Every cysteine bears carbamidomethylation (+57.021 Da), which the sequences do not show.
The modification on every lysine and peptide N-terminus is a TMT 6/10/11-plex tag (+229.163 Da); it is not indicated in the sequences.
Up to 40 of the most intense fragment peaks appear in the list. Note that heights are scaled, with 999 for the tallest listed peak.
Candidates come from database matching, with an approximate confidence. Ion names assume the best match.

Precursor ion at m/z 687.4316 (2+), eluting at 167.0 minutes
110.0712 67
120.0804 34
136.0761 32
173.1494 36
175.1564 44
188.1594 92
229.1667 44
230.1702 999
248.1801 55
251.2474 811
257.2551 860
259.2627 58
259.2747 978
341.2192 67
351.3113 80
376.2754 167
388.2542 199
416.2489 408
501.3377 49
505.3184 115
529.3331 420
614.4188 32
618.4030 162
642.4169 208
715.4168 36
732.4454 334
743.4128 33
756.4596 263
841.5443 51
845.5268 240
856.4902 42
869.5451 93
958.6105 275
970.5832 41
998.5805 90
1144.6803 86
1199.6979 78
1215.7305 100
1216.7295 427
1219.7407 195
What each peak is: cleaved tag = 230.17, internal LIN = 341.22, y1 = 376.28, a1 = 388.25, b1 = 416.25, a2 = 501.34, y2 = 505.32, b2 = 529.33, a3 = 614.42, y3 = 618.40, b3 = 642.42, y4-NH3 = 715.42, y4 = 732.45, b4 = 756.46, a5 = 841.54, y5 = 845.53, b5 = 869.55, y6 = 958.61, b6 = 998.58
Ranking: {"WLINLEK": "99%"}
PTMs: only the fixed ones
Elemental formula: C60[13C]8H110N12[15N]2O15
Theoretical neutral mass: 1372.8484 Da
Mass error: +0.2 ppm
Explained intensity: 50%

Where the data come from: The sample under study is from Mytilus galloprovincialis. Recorded for this sample: run type: fraction series; material: gills; mixed conditions: control, solvent control (acetone) and TDCPP 10 µg/L at 7 and 28 days; extract: high pH reversed-phase peptide fraction; fraction: fraction 8. Protease used: trypsin. Instrument for these spectra: LTQ Orbitrap Elite.